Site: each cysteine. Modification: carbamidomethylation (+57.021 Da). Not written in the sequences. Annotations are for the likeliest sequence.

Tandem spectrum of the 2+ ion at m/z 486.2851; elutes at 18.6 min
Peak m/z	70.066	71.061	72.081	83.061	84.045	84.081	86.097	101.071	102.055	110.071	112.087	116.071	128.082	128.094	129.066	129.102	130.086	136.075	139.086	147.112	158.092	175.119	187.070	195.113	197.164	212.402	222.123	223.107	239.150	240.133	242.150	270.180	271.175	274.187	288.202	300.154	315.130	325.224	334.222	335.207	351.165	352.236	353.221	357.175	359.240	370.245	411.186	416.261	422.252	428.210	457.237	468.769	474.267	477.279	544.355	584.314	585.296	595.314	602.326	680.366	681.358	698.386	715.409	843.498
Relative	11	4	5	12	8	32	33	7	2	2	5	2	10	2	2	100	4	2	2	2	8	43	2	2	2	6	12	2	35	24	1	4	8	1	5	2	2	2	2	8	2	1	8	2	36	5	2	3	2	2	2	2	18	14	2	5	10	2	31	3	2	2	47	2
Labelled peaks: 175.119 is y1 +R, 288.202 is y2 +L, 359.240 is y3 +A, 474.267 is y4 +D, 602.326 is y5 +Q, 715.409 is y6 +L, 843.498 is y7 +K, 422.252 is y7(2+), 370.245 is b3 +QKL, 158.092 is y1-17, 271.175 is y2-17, 457.237 is y4-17, 584.314 is y5-18, 585.296 is y5-17, 698.386 is y6-17, 239.150 is b2-18, 240.133 is b2-17, 352.236 is b3-18, 353.221 is b3-17, 595.314 is b5-18, 101.071 is a1, 477.279 is precursor-18(2+), 187.070 is internal DA, 242.150 is internal LQ, 300.154 is internal DAL, 315.130 is internal QDA, 357.175 is internal LQD, 428.210 is internal LQDA, 84.045 is immonium Q-17, 84.081 is immonium K-17, 86.097 is immonium L/I, 112.087 is immonium R-17
Top candidate: QKLQDALR
Conf.: 99%
Close rivals: none
Formula: C41H74N14O13
Intensity explained: 65%
Precursor neutral mass: 970.556 Da

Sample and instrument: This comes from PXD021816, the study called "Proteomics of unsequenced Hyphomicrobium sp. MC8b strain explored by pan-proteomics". Species sampled: Hyphomicrobium sp. MC8b. Digestion was done with trypsin. Spectrometer: Q Exactive HF.